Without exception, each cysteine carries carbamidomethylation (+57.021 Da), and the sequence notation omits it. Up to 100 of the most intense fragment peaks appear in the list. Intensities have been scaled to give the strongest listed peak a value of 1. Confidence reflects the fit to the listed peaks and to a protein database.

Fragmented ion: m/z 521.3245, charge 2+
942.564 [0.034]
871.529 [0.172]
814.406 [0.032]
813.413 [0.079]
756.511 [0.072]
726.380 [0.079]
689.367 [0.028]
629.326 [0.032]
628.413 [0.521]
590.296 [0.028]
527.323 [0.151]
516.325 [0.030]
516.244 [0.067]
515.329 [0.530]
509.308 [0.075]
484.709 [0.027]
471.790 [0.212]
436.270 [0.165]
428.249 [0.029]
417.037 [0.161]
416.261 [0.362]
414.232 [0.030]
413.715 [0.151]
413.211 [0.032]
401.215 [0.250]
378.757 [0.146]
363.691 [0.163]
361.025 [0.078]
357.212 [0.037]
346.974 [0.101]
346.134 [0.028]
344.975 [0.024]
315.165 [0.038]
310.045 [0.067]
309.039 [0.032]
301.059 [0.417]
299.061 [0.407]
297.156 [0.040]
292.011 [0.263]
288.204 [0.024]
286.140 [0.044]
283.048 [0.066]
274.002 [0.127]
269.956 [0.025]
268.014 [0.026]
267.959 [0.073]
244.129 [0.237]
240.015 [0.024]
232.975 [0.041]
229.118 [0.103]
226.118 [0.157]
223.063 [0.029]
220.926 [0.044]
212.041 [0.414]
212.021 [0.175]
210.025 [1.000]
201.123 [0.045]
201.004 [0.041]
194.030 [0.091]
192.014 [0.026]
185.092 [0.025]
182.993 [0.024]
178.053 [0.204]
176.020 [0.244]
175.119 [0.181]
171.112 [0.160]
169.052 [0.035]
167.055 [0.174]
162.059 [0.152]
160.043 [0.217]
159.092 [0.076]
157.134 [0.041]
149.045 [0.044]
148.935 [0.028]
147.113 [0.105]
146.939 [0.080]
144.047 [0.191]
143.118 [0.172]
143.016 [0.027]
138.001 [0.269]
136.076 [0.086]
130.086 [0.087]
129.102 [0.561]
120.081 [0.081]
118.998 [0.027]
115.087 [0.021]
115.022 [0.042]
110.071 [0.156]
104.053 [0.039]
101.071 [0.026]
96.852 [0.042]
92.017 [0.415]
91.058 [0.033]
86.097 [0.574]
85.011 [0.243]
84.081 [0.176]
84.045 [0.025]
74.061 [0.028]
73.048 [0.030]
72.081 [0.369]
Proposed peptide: VADKLVGALR
P(correct): 99%
Share of listed intensity explained: 32%
Bond coverage: 8 of 9
Taxon: Pseudomonas aeruginosa
Neutral mass: 1040.634 Da
Order taken from the database: G7-A8
Peak labels: imm. V at 72.081, imm. K-17 at 84.081, imm. L/I at 86.097, a2 at 143.118, b2 at 171.112, y1 at 175.119, b3 at 286.140, y2 at 288.204, ADK internal at 315.165, DKL internal at 357.212, y7(2+) at 378.757, b4 at 414.232, y4 at 416.261, ADKL internal at 428.249, y8(2+) at 436.270, y9(2+) at 471.790, b5-18 at 509.308, y5 at 515.329, b5 at 527.323, y6 at 628.413, y7 at 756.511, y8 at 871.529, y9 at 942.564
Likely co-fragmented peptide: IDSPLDPER (2+), giving b2 at 229.118, y3 at 401.215, y4 at 516.244, y5 at 629.326, y6 at 726.380, y7 at 813.413

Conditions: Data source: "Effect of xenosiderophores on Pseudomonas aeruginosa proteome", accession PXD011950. organism=Pseudomonas aeruginosa PAO1. Cells lysed by sonication; protein precipitated with ammonium acetate in methanol, reduced, alkylated and digested with trypsin; nanoLC-MS/MS on an EASY-nLC 1000 with a Q Exactive Plus, label-free shotgun proteomics. The sample: strain: PAO1; material: cell lysate; medium: iron-starvation medium. For digestion, trypsin was used.